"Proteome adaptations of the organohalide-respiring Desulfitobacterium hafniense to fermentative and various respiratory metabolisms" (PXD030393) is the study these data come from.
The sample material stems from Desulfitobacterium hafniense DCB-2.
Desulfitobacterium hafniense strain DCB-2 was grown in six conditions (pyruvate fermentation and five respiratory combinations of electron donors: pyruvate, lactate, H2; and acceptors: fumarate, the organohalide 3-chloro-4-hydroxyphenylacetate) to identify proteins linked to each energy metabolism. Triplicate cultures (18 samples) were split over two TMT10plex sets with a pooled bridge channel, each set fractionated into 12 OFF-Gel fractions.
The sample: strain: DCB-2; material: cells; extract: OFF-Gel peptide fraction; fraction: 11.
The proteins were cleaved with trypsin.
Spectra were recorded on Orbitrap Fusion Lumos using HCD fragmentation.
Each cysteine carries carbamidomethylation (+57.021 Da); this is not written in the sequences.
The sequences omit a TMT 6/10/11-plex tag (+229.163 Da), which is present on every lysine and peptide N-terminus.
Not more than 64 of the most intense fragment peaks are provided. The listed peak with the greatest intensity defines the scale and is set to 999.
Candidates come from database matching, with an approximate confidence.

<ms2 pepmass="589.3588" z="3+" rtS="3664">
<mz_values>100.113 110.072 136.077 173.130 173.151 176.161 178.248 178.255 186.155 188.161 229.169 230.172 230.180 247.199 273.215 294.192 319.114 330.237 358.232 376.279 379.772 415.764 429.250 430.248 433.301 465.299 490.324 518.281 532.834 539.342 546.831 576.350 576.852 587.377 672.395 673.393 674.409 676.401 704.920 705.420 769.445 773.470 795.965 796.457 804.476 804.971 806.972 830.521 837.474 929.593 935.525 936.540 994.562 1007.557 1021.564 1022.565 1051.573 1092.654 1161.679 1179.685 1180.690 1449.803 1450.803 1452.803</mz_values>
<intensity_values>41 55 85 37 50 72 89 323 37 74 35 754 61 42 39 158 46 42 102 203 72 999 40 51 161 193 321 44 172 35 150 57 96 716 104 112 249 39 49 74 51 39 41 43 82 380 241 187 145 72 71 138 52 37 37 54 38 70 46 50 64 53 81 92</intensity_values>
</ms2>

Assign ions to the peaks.
376.279 = y1 +K, 433.301 = y2 +G, 490.324 = y3 +G, 587.377 = y4 +P, 294.192 = y4++, 674.409 = y5 +S, 837.474 = y6 +Y, 936.540 = y7 +V, 1051.573 = y8 +D, 704.920 = y9++ +K, 358.232 = b1 +Q, 830.521 = b3 +KD, 415.764 = b3++, 929.593 = b4 +V, 465.299 = b4++, 1092.654 = b5 +Y, 546.831 = b5++, 1179.685 = b6 +S, 1161.679 = b6-H2O, 330.237 = a1, 136.077 = Y immonium, 230.172 = whole tag, 705.420 = y9++ M+1, 1180.690 = b6 M+1

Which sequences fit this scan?
QKDVYSPGGK
P(correct): 99%